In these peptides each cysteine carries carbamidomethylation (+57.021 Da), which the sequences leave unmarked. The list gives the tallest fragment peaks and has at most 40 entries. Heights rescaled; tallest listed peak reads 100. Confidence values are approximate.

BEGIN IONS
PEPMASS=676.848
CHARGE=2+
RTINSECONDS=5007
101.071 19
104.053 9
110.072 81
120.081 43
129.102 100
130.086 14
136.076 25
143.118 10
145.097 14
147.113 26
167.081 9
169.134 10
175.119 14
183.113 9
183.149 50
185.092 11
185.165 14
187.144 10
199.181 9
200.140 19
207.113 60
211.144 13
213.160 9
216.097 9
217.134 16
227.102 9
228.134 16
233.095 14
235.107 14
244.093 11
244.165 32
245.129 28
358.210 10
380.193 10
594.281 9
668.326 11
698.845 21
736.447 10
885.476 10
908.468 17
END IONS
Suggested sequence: EMNELLEHLPK
Probability correct: 90%
Mods: none
Chemical formula: C59H97N15O19S
Calculated monoisotopic mass: 1351.6806 Da
Protein: Protein transport protein Sec24C (NEMVEDRAFT_v1g103120, A7S3D9)
Location: 365-375
Neutral mass: 1351.681 Da
Fragment assignments: 104.053: immonium M | 110.072: immonium H | 129.102: y1-H2O | 130.086: y1-NH3 | 147.113: y1 | 233.095: a2 | 244.165: y2 | 380.193: LEH internal | 668.326: prec-NH3^2 | 736.447: y6

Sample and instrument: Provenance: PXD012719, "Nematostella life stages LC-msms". Derived from Nematostella vectensis. Eggs dejellied with cysteine; lysis in 8 M urea/ammonium bicarbonate, DTT/iodoacetamide, trypsin digestion, C18 StageTip desalting; nanoUHPLC 180-min gradient on 50 cm PepMap C18, Q Exactive Plus, data-dependent top-15 HCD. The proteins had been digested by trypsin. Fragmented by HCD.